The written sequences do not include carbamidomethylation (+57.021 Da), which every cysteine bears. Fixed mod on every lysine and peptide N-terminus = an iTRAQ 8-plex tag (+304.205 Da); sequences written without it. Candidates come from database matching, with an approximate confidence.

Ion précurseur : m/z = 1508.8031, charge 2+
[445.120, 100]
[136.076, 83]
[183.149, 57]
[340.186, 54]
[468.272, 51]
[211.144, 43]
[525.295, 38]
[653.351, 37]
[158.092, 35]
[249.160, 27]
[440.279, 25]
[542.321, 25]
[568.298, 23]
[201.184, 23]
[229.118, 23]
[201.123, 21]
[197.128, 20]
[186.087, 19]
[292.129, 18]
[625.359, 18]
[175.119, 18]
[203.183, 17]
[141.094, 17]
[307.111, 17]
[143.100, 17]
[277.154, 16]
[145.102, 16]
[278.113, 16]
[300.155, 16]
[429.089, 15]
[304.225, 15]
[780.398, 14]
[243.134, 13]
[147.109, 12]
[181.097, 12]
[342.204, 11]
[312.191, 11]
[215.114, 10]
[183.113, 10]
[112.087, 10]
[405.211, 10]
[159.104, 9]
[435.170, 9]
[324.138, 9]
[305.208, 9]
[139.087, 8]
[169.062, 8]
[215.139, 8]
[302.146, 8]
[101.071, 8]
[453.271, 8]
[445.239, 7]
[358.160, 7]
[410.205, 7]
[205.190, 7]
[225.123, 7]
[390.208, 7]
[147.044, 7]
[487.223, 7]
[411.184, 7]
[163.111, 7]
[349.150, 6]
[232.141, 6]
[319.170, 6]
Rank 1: YGQVTPLEIDILYQLADLYNASGR
Match confidence: 0.90
Close rivals: nothing close
Modifications: only the fixed ones
Error: +1.9 ppm
Share of listed intensity explained: 44%
Backbone bonds with an ion: 8 of 23
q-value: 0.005
Ion assignments:
136.08: immonium Y
340.19: internal PLE
468.27: b1
525.30: b2
653.35: b3
158.09: y1-NH3
440.28: a1
568.30: internal PLEID
625.36: a3
175.12: y1
300.16: internal LAD
780.40: y7
342.20: internal IDI
312.19: internal TPL
215.11: y2-NH3
112.09: immonium R-NH3
405.21: internal LYQ
305.21: intact tag
302.15: y3-NH3
101.07: immonium Q
453.27: internal PLEI
358.16: internal EID
390.21: y4
487.22: y5-NH3
349.15: internal YNA
232.14: y2
319.17: y3

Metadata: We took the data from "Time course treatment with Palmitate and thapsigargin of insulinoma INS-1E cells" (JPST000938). Sample species: Rattus rattus. Proteins were subjected to digestion with trypsin. The measurements used LTQ Orbitrap Velos as the mass spectrometer and HCD for fragmentation.